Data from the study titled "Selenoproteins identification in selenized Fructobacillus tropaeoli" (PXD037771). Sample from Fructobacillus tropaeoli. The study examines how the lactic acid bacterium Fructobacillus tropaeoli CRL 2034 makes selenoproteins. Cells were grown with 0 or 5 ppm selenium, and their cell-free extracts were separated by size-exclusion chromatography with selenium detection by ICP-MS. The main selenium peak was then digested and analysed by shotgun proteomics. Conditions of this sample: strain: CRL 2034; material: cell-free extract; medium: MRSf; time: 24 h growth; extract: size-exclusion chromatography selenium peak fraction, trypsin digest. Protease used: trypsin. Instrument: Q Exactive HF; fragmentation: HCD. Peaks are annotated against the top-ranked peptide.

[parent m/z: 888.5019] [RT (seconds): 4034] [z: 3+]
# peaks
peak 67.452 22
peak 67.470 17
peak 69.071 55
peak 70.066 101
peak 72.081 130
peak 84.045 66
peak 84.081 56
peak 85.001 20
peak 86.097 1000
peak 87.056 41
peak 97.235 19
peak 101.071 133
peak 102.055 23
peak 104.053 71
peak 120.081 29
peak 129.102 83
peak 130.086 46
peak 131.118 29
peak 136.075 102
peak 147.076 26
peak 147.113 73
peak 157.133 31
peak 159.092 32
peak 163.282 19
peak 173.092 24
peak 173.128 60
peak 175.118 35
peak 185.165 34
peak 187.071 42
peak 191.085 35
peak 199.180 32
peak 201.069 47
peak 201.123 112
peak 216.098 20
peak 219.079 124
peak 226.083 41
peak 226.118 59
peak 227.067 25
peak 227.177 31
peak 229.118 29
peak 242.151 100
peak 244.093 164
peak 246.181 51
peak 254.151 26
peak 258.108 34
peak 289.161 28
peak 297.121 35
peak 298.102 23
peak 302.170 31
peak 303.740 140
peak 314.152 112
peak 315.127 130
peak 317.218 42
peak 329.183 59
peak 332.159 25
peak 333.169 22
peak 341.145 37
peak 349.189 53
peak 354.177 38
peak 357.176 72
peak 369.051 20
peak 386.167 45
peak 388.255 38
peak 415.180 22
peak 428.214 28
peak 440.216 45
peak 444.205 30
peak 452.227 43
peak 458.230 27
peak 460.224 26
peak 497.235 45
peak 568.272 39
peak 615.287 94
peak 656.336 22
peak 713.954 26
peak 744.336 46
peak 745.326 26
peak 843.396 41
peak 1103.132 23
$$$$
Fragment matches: 147.113: y1 +K; 246.181: y2 +V; 317.218: y3 +A; 388.255: y4 +A; 219.079: b2 +MS; 460.224: b4 +IQ; 129.102: y1-H2O; 130.086: y1-NH3; 201.069: b2-H2O; 314.152: b3-H2O; 191.085: a2; 242.151: internal VAA; 258.108: internal DAA; 302.170: internal TVT; 315.127: internal QDA; 329.183: internal SIQ; 354.177: internal PQQ; 357.176: internal IQD; 386.167: internal QDAA; 428.214: internal IQDA; 444.205: internal SIQD; 70.066: imm P; 72.081: imm V; 84.045: imm Q-NH3; 84.081: imm K-NH3; 86.097: imm L/I; 87.056: imm N; 101.071: imm Q; 104.053: imm M
Ranked matches:
1. MSIQDAATVTPQQLINIRPVVAAVK, probability 0.90
Molecular formula: C117H203N33O35S; Calculated mass: 2662.4840 Da; Precursor error: -0.1 ppm; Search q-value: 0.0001; Source protein: DNA-directed RNA polymerase subunit beta (rpoB, A0A3F3HHE0); Protein positions: 441-465; Species: Fructobacillus tropaeoli; Neutral mass: 2662.484 Da; Residues the ladder does not order: M1-S2, I3-Q4, D5-V21